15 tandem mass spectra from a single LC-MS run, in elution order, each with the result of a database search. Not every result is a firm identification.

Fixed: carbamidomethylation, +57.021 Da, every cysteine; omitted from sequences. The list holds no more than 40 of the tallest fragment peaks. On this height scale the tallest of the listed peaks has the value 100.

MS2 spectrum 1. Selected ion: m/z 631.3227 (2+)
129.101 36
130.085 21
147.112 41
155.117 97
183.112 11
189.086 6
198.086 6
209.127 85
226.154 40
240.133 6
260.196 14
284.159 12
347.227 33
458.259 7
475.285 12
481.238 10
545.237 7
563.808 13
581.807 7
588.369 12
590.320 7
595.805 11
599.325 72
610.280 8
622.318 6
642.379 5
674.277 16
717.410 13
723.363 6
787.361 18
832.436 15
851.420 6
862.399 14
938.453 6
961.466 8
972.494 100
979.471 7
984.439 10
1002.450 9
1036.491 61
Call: [+26.0157]-AKGM[+15.9949]DELQSLK, fairly high
Ions assigned: 972.494 = y9-CH4SO | 209.127 = b2-NH3 | 599.325 = prec-CH4SO++ | 1036.491 = y9 | 147.112 = y1 | 226.154 = b2 | 129.101 = y1-H2O | 347.227 = y3 | 130.085 = y1-NH3 | 787.361 = b7 | 674.277 = b6 | 832.436 = y7 | 260.196 = y2 | 717.410 = y6 | 588.369 = y5 | 475.285 = y4 | 481.238 = y8-H2O++ | 984.439 = b9-H2O | 1002.450 = b9 | 610.280 = b6-CH4SO | 961.466 = y8-H2O | 979.471 = y8 | 545.237 = b5 | 458.259 = y4-NH3 | 938.453 = b9-CH4SO | 851.420 = b8-CH4SO | 723.363 = b7-CH4SO | 622.318 = prec-H2O++

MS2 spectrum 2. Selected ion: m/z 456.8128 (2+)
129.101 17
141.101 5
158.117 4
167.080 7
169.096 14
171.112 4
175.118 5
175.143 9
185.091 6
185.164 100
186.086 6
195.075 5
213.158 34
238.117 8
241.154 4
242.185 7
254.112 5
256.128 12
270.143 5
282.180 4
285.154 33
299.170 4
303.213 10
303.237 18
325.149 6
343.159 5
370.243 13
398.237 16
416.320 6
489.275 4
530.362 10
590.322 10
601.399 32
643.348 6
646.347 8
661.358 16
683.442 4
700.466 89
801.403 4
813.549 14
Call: VIVANLKK[+28.0313], low / VIVANLK[+28.0313]K, low
The fragments leave the site open.
Ions assigned for the leading candidate: 185.164 = a2 | 700.466 = y6 | 213.158 = b2 | 285.154 = internal VAN | 601.399 = y5 | 303.237 = y2 | 398.237 = internal IVAN | 813.549 = y7 | 530.362 = y4 | 175.143 = y1 | 242.185 = internal LK | 416.320 = y3 | 186.086 = internal AN | 158.117 = y1-NH3 | 299.170 = internal ANL | 171.112 = internal VA | 683.442 = y6-NH3

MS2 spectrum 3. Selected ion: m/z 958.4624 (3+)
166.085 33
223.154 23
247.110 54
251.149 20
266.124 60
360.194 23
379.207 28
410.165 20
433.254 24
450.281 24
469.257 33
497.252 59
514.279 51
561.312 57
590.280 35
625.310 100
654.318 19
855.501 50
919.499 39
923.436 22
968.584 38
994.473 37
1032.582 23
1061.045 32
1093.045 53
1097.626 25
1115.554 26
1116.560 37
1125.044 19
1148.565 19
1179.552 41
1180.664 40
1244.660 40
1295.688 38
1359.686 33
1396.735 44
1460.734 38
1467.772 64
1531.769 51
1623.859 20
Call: VM[+15.9949]IHQPSGGAQGVATDM[+31.9898]EINLREMLK, very low / VM[+15.9949]IHQPSGGAQGVATDMEINLREM[+31.9898]LK, very low
The fragments leave the site open.
Ions assigned for the leading candidate: 625.310 = b5 | 497.252 = b4 | 561.312 = b5-CH4SO | 247.110 = b2 | 1179.552 = b12 | 994.473 = b10 | 590.280 = b12++ | 469.257 = a4 | 379.207 = internal IHQ | 1115.554 = b12-CH4SO | 433.254 = b4-CH4SO | 360.194 = b3 | 923.436 = b9 | 1125.044 = y21++

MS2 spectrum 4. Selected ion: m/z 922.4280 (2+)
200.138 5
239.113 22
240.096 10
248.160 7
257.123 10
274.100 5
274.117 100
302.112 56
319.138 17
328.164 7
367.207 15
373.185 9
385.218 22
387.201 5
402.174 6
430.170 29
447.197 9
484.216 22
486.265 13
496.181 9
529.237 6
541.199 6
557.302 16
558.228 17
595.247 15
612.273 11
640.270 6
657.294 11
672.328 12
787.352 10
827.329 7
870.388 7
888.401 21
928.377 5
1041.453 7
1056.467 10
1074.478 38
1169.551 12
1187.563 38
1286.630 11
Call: D[-18.0106]GFQQVIWTDDATHTK, fairly high
Ions assigned: 274.117 = a3 | 302.112 = b3 | 1187.563 = y10 | 1074.478 = y9 | 430.170 = b4 | 239.113 = internal TH | 385.218 = y3 | 888.401 = y8 | 558.228 = b5 | 557.302 = y5 | 367.207 = y3-H2O | 486.265 = y4 | 1169.551 = y10-H2O | 672.328 = y6 | 657.294 = b6 | 1286.630 = y11 | 257.123 = internal QQ | 787.352 = y7 | 1056.467 = y9-H2O | 870.388 = y8-H2O | 248.160 = y2 | 402.174 = a4 | 640.270 = b6-NH3 | 541.199 = b5-NH3

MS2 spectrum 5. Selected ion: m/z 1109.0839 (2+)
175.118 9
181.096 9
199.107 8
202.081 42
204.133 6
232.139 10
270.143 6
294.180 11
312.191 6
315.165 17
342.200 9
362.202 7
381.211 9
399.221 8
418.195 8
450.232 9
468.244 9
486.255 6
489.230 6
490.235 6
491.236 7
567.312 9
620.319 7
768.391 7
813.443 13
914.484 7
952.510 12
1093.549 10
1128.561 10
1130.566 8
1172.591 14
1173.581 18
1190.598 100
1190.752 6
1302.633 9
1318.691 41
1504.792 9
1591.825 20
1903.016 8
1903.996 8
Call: SNIPTISSVKP[+15.9949]YTPLELEGR, low
Ions assigned: 1190.598 = y10 | 202.081 = b2 | 1318.691 = y11 | 1591.825 = y14 | 1173.581 = y10-NH3 | 315.165 = b3 | 1172.591 = y10-H2O | 813.443 = y7 | 294.180 = internal IPT-H2O | 232.139 = y2 | 1504.792 = y13 | 181.096 = internal PT-H2O | 175.118 = y1 | 399.221 = internal PTIS | 1903.016 = y17 | 199.107 = internal PT | 914.484 = y8 | 312.191 = internal IPT | 486.255 = internal PTISS

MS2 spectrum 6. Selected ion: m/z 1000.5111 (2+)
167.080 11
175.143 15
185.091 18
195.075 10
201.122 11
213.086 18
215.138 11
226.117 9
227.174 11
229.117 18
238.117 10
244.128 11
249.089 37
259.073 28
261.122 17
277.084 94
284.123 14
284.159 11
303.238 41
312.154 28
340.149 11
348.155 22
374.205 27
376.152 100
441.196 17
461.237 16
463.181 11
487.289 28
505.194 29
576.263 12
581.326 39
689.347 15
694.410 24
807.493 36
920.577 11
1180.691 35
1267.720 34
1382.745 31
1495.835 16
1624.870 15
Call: M[+15.9949]EVELDSPYILLYDKK[+28.0313], low / M[+15.9949]EVELDSPYILLYDK[+28.0313]K, very low
The fragments leave the site open.
Ions assigned for the leading candidate: 376.152 = b3 | 277.084 = b2 | 303.238 = y2 | 581.326 = y4 | 249.089 = a2 | 807.493 = y6 | 1180.691 = y9 | 1267.720 = y10 | 1382.745 = y11 | 505.194 = b4 | 487.289 = internal PYIL | 312.154 = b3-CH4SO | 259.073 = b2-H2O | 374.205 = internal PYI | 694.410 = y5 | 348.155 = a3 | 185.091 = internal SP | 213.086 = b2-CH4SO | 229.117 = internal EV | 261.122 = internal PY | 441.196 = b4-CH4SO | 1495.835 = y12 | 461.237 = internal SPYI | 1624.870 = y13 | 175.143 = y1 | 920.577 = y7 | 244.128 = internal DK | 167.080 = internal SP-H2O | 201.122 = internal EV-CO | 463.181 = internal DSPY | 227.174 = internal IL

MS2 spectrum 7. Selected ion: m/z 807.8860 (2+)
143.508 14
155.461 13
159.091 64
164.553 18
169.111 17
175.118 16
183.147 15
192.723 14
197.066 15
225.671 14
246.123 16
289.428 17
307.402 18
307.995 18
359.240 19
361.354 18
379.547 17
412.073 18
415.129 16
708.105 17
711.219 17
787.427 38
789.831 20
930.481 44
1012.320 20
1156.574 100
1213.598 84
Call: AGSWGPEE[+14.0157]ADELLAR, low
Ions assigned: 1156.574 = y10 | 1213.598 = y11 | 159.091 = immonium W | 930.481 = y8 | 787.427 = y7 | 359.240 = y3 | 175.118 = y1

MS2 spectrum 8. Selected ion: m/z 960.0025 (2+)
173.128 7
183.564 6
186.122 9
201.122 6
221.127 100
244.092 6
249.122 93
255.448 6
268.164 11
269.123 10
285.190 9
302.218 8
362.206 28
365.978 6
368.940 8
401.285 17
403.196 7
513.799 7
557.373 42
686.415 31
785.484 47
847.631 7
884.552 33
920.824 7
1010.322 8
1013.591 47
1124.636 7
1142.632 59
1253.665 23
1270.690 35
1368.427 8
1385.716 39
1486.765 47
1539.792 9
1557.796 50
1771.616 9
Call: TFIATDQEEVVEGVVVR[+28.0313], fairly high
Ions assigned: 221.127 = a2 | 249.122 = b2 | 1142.632 = y10 | 1557.796 = y14 | 1486.765 = y13 | 1013.591 = y9 | 785.484 = y7 | 557.373 = y5 | 1385.716 = y12 | 1270.690 = y11 | 884.552 = y8 | 686.415 = y6 | 362.206 = b3 | 1253.665 = y11-NH3 | 401.285 = y3 | 1539.792 = y14-H2O | 186.122 = y1-NH3 | 285.190 = y2-NH3 | 302.218 = y2 | 244.092 = internal DQ

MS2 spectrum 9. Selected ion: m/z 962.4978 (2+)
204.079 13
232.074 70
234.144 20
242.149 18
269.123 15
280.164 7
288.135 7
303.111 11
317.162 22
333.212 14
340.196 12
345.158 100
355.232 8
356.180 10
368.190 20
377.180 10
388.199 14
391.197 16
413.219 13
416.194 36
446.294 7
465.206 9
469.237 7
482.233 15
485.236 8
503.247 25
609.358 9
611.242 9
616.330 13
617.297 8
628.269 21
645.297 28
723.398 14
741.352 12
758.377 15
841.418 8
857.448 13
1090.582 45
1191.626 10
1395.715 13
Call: [+43.0058]-MGLALGFTPGNVNYIVSK, fairly high
Ions assigned: 345.158 = b3 | 232.074 = b2 | 1090.582 = y10 | 416.194 = b4 | 645.297 = internal PGNVNY | 317.162 = a3 | 234.144 = y2 | 368.190 = internal PGNV | 242.149 = internal GLA | 391.197 = internal NYI | 269.123 = internal PGN | 482.233 = internal PGNVN | 333.212 = y3 | 723.398 = y6 | 388.199 = a4 | 1395.715 = y13 | 204.079 = a2 | 1191.626 = y11 | 377.180 = internal VNY | 609.358 = y5 | 355.232 = internal GLAL | 446.294 = y4

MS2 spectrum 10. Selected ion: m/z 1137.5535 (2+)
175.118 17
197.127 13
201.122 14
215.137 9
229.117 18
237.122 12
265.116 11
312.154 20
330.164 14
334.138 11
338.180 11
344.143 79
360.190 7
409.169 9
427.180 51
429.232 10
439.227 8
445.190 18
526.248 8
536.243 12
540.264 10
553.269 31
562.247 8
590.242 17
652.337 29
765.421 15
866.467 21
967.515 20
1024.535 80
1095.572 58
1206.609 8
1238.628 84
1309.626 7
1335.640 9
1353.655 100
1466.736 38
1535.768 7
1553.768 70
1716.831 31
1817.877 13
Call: IDDLTYSIDE[+14.0157]AGTTIVNTYR, fairly high
Ions assigned: 1353.655 = y12 | 1238.628 = y11 | 1024.535 = y9 | 344.143 = b3 | 1553.768 = y14 | 1095.572 = y10 | 1466.736 = y13 | 1716.831 = y15 | 553.269 = y4 | 652.337 = y5 | 866.467 = y7 | 967.515 = y8 | 312.154 = internal DLT-H2O | 445.190 = internal DDLT | 229.117 = b2 | 175.118 = y1 | 765.421 = y6 | 330.164 = internal DLT | 201.122 = a2 | 197.127 = internal LT-H2O | 1817.877 = y16 | 536.243 = y4-NH3 | 237.122 = internal TY-CO | 265.116 = internal TY | 338.180 = y2 | 540.264 = b5-H2O | 1335.640 = y12-H2O | 215.137 = internal LT | 439.227 = y3 | 1535.768 = y14-H2O

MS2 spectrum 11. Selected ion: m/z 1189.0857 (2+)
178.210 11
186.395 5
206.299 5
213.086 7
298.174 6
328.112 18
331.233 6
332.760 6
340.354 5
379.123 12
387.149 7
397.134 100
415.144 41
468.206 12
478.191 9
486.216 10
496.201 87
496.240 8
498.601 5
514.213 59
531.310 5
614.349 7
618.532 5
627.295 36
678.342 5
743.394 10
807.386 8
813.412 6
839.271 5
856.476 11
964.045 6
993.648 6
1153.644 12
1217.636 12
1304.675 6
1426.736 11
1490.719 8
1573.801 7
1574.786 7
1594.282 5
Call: [+26.0157]-EGDSVIIFGESPTVIEM[+15.9949]AEALK, fairly high
Ions assigned: 397.134 = b4-H2O | 496.201 = b5-H2O | 514.213 = b5 | 415.144 = b4 | 627.295 = b6 | 328.112 = b3 | 1217.636 = y11 | 1153.644 = y11-CH4SO | 856.476 = y8-CH4SO | 1426.736 = y14-CH4SO | 743.394 = y7-CH4SO | 486.216 = a5 | 807.386 = y7 | 1490.719 = y14 | 614.349 = y6-CH4SO | 1573.801 = y15-CH4SO | 213.086 = b2 | 387.149 = a4 | 298.174 = internal PTV | 1304.675 = y12 | 331.233 = y3 | 531.310 = y5 | 678.342 = y6

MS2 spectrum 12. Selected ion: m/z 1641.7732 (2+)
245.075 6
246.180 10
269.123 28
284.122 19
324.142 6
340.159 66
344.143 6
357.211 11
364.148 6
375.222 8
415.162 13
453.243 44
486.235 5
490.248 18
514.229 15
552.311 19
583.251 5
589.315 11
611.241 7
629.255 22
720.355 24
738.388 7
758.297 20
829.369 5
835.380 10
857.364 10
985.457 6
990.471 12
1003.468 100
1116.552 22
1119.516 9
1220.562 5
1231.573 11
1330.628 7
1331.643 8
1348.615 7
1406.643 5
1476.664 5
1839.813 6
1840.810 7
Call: [+26.0157]-NQAIVWHDETQGATFDIVDIPADMVDEVK, fairly high
Ions assigned: 1003.468 = y9 | 340.159 = b3 | 453.243 = b4 | 269.123 = b2 | 720.355 = y6 | 629.255 = internal PADMVD | 1116.552 = y10 | 552.311 = b5 | 284.122 = internal PAD | 490.248 = y4 | 514.229 = internal PADMV | 415.162 = internal PADM | 990.471 = b8 | 1231.573 = y11 | 357.211 = y3-H2O | 589.315 = y5 | 835.380 = y7 | 246.180 = y2 | 1119.516 = b9 | 375.222 = y3 | 1840.810 = b16 isotope | 738.388 = b6 | 1348.615 = b11 | 245.075 = internal DE | 1839.813 = b16 | 324.142 = internal WH | 985.457 = y9-H2O | 344.143 = internal VDE | 364.148 = internal TFD | 1220.562 = b10 | 1476.664 = b13 | 1406.643 = y25-H2O++

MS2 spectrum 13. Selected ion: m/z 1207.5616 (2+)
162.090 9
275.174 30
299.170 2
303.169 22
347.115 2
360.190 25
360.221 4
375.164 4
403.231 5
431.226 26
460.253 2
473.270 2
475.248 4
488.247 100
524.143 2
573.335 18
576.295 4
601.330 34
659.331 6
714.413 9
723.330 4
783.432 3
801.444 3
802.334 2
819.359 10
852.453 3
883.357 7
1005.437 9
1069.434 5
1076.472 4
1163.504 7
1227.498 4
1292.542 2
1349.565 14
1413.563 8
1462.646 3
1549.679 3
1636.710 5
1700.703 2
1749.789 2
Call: [+26.0157]-IYGAGLLSSIGESAWCM[+15.9949]TDNVK, fairly high
Ions assigned: 488.247 = b5 | 601.330 = b6 | 275.174 = a2 | 431.226 = b4 | 360.190 = b3 | 303.169 = b2 | 573.335 = a6 | 1349.565 = y12-CH4SO | 819.359 = y7-CH4SO | 714.413 = b7 | 1005.437 = y8-CH4SO | 1413.563 = y12 | 883.357 = y7 | 1163.504 = y10-CH4SO | 659.331 = y6-CH4SO | 403.231 = a4 | 1636.710 = y15-CH4SO | 1069.434 = y8 | 360.221 = y3 | 576.295 = y5 | 1076.472 = y9-CH4SO | 475.248 = y4 | 1227.498 = y10 | 723.330 = y6 | 1462.646 = y13-CH4SO | 1549.679 = y14-CH4SO | 801.444 = b8 | 783.432 = b8-H2O | 460.253 = a5 | 299.170 = internal GAGL | 1700.703 = y15 | 1749.789 = y16-CH4SO | 1292.542 = y11-CH4SO | 347.115 = internal WC | 524.143 = internal CM[+15.9949]TD

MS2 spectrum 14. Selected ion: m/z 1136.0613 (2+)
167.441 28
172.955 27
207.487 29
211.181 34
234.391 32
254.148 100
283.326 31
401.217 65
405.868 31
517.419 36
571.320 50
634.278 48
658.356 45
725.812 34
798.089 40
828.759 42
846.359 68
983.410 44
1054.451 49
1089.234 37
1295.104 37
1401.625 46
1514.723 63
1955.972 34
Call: [+26.0157]-LNFLGSVLYLAAHPDDENTR, fairly high
Ions assigned: 254.148 = b2 | 846.359 = y7 | 401.217 = b3 | 1514.723 = y13 | 571.320 = b5 | 1054.451 = y9 | 634.278 = y5 | 1401.625 = y12 | 658.356 = b6 | 983.410 = y8

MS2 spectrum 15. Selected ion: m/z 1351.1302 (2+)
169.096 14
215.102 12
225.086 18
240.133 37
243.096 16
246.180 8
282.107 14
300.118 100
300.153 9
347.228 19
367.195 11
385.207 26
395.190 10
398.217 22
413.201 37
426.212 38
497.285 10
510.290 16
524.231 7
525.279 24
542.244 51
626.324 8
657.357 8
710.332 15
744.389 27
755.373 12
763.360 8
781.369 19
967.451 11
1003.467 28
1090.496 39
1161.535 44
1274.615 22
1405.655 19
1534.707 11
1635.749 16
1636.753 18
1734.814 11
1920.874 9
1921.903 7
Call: [+42.0106]-AEGLEPAAWVTEMLASGSDSFYTVK, fairly high
Ions assigned: 300.118 = b3 | 542.244 = b5 | 1161.535 = y11 | 1090.496 = y10 | 426.212 = internal PAAW | 413.201 = b4 | 240.133 = internal PAA | 1003.467 = y9 | 744.389 = y6 | 385.207 = a4 | 525.279 = internal PAAWV | 1274.615 = y12 | 781.369 = b8 | 1405.655 = y13 | 347.228 = y3 | 1636.753 = y15 isotope | 225.086 = b2-H2O | 1635.749 = y15 | 510.290 = y4 | 243.096 = b2 | 710.332 = b7 | 169.096 = internal PA | 282.107 = b3-H2O | 215.102 = a2 | 967.451 = b9 | 1734.814 = y16 | 1534.707 = y14 | 395.190 = b4-H2O | 300.153 = internal EGL | 657.357 = y5 | 246.180 = y2 | 763.360 = b8-H2O | 626.324 = internal PAAWVT | 524.231 = b5-H2O

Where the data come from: The sample was taken from Flavobacterium johnsoniae UW101. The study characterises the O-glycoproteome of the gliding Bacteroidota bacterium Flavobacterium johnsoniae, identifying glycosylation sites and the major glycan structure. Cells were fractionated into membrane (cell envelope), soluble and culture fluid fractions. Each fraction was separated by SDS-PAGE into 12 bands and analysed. Sample conditions: strain: UW101; material: soluble fraction; extract: SDS-PAGE gel bands, trypsin digest. Protein cleavage by trypsin. MS instrument: Orbitrap Fusion Lumos.